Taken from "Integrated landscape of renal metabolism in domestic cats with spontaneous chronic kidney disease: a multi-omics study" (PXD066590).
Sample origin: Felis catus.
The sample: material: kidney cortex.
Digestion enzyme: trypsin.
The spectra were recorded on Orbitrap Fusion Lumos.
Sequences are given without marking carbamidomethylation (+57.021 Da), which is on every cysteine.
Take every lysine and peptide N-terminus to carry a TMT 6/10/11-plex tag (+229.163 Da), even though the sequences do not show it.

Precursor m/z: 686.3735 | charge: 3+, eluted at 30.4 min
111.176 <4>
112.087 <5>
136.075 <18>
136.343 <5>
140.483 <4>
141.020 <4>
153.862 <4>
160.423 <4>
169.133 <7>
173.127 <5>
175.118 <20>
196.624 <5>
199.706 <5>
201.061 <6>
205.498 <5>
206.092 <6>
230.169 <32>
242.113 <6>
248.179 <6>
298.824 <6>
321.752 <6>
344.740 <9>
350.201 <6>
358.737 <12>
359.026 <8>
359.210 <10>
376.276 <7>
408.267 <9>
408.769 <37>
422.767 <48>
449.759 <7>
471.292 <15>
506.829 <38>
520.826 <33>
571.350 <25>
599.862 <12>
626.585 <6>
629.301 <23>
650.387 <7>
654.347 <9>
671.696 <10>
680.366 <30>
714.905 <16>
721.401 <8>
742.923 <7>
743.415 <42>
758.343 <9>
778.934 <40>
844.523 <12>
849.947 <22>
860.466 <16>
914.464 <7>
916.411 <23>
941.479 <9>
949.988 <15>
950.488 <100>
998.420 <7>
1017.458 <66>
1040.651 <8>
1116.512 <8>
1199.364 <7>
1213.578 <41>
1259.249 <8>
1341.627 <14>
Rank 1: EKQPVTGTEGAYYR - confident
Chemical formula: C86[13C]8H147N21[15N]2O28; Calculated monoisotopic mass: 2056.0995 Da; Explained intensity: 60%; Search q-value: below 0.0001; From protein: LIM and cysteine rich domains 1 (LMCD1, A0ABI7VXJ9); Taxon: Felis catus; Stretches of unproven order: none
Fragment ions: 112.09 immonium R-NH3, 136.08 immonium Y, 175.12 y1, 230.17 tag ion, 358.74 b2++, 359.21 b1, 422.77 b3++, 471.29 b4++, 520.83 b5++, 571.35 b6++, 599.86 b7++, 629.30 y5, 650.39 b8++, 680.37 precursor-H2O+++, 714.91 b9++, 743.42 b10++, 758.34 y6, 778.93 b11++, 844.52 b3, 849.95 y13++, 860.47 b12++, 916.41 y8, 1017.46 y9, 1040.65 b5, 1213.58 y11, 1341.63 y12